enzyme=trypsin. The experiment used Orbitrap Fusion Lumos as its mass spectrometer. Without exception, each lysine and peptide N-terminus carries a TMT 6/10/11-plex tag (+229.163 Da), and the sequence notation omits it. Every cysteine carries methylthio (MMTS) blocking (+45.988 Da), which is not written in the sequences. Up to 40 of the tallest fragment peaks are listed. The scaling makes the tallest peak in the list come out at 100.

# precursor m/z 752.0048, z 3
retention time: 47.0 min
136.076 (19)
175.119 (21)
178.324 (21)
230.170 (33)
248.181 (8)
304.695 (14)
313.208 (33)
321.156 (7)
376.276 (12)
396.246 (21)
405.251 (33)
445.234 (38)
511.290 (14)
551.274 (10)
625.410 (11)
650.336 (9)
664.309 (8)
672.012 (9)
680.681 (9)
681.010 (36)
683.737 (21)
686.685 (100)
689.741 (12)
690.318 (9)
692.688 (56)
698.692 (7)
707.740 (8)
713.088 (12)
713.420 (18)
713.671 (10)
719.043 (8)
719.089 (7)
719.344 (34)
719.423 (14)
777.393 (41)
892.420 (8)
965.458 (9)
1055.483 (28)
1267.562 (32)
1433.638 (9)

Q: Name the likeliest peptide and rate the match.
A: RRT[Phospho]PS[Phospho]PDYDLYYYR [99%]

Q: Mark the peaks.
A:
m/z 136.076: imm Y
m/z 175.119: y1
m/z 230.170: whole tag
m/z 313.208: b3-H3PO4++
m/z 321.156: y2-NH3
m/z 445.234: b5-H3PO4++
m/z 551.274: b7-H3PO4++
m/z 625.410: b3-H3PO4
m/z 664.309: y4
m/z 690.318: b9-H3PO4++
m/z 719.344: p-H3PO4+++
m/z 777.393: y5
m/z 892.420: y6
m/z 1055.483: y7
m/z 1267.562: y9
m/z 1433.638: y11-H3PO4

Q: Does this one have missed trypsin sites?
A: Uncut after R1 and R2; total 2.